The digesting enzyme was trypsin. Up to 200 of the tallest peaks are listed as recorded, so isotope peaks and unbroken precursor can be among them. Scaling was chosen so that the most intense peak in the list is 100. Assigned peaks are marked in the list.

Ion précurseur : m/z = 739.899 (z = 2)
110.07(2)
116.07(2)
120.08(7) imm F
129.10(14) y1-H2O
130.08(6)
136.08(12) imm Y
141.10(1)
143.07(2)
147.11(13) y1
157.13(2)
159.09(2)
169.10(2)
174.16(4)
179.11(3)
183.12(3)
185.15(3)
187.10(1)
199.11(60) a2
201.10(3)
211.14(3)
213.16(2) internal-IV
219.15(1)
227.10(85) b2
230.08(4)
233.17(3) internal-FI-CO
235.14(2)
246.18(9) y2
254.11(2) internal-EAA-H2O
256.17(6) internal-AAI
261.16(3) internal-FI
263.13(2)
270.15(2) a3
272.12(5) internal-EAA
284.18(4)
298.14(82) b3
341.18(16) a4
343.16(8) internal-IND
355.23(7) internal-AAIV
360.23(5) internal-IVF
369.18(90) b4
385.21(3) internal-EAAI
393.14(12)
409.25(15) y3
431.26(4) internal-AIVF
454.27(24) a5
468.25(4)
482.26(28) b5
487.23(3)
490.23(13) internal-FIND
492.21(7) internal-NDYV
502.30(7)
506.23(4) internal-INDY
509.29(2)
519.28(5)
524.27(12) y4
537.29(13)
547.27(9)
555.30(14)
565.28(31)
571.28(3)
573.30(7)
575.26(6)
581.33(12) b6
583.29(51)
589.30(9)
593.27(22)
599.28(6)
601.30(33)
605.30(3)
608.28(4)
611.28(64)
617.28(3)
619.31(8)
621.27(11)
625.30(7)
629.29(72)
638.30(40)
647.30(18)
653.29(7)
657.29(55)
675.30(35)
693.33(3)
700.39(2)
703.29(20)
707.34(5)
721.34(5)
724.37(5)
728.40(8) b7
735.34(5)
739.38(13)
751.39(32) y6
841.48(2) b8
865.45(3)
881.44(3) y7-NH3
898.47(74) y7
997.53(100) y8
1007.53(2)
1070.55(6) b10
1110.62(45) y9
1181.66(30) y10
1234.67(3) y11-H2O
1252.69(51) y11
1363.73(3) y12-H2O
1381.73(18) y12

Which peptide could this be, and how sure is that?
#1 PEAAIVFINDYVK (prob. 0.99)

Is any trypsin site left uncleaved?
No missed cleavages.

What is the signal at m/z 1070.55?
The peak at m/z 1070.55 is the ion b10, which here means the first 10 residues (PEAAIVFIND), charge 1+.

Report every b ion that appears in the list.
b2, b3, b4, b5, b6, b7, b8 and b10.